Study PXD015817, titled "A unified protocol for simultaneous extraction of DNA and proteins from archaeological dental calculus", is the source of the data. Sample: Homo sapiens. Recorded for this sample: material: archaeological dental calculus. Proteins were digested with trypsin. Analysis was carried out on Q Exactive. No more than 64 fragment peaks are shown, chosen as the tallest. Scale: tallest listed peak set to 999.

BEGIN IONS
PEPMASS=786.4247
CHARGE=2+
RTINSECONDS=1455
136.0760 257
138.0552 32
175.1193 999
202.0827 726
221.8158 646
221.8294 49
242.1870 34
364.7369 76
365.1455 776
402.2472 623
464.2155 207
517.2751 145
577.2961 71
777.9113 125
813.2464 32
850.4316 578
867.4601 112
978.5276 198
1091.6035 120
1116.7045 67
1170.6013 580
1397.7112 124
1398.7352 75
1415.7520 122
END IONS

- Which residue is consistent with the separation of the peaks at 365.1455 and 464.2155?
  Delta = 99.0700; match: valine (V) (residue mass 99.0684).

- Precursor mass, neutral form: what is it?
  Computed: 1570.835 Da. Method: (m/z − 1.00728) × 2.

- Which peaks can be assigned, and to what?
  175.1193 y1+ +R
402.2472 y3+ +VQ
517.2751 y4+ +D
867.4601 y7+ +GHR
202.0827 b2+ +SN
365.1455 b3+ +Y
464.2155 b4+ +V
577.2961 b5+ +L
1170.6013 b10+
850.4316 y7-NH3+
978.5276 y8-NH3+
1091.6035 y9-NH3+
777.9113 prec-NH3++
242.1870 int(LK)
136.0760 imm. Y

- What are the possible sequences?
  SNYVLKGHRDVQR
Assignment confidence: very high
Could also be: none close

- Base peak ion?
  The ion at m/z 175.1193 is y1+, corresponding to the last residue (R), charge 1+.

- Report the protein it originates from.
  Peptidoglycan recognition protein 1 (PGLYRP1, O75594), residues 163 to 175.